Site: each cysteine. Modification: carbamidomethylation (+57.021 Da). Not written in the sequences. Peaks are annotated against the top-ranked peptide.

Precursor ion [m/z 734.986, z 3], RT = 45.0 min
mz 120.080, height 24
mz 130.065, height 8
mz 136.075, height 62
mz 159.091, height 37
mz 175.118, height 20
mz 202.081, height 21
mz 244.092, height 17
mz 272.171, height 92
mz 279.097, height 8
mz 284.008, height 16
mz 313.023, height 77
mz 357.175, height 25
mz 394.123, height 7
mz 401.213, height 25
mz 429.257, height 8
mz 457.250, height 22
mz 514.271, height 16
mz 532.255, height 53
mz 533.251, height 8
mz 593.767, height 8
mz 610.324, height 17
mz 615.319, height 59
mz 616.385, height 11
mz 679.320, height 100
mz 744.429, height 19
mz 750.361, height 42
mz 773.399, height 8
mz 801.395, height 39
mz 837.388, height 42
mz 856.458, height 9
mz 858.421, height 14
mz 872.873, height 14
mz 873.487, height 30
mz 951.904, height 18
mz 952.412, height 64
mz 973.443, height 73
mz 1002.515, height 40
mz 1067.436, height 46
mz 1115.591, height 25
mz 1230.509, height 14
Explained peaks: 175.118 -> y1 +R, 272.171 -> y2 +P, 401.213 -> y3 +E, 532.255 -> y4 +M, 679.320 -> y5 +F, 750.361 -> y6 +A, 837.388 -> y7 +S, 952.412 -> y8 +D, 1067.436 -> y9 +D, 1230.509 -> y10 +Y, 615.319 -> b7, 801.395 -> b8 +W, 858.421 -> b9 +G, 973.443 -> b10 +D, 279.097 -> internal DY, 394.123 -> internal DYD, 120.080 -> imm F, 136.075 -> imm Y, 159.091 -> imm W
Possible sequences:
- GKSN(+0.98)VGAWGDYDDSAFMEPR: very strong, 99%
Mods: deamidation on N4 | Molecular formula: C95H135N25O34S | Intensity explained: 66% | Cleavages seen: 13 of 19 | From protein: POTE ankyrin domain family member C (POTEC, B2RU33) | Protein's organism: Homo sapiens

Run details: Sample origin: Homo sapiens. Fragmentation was done with HCD.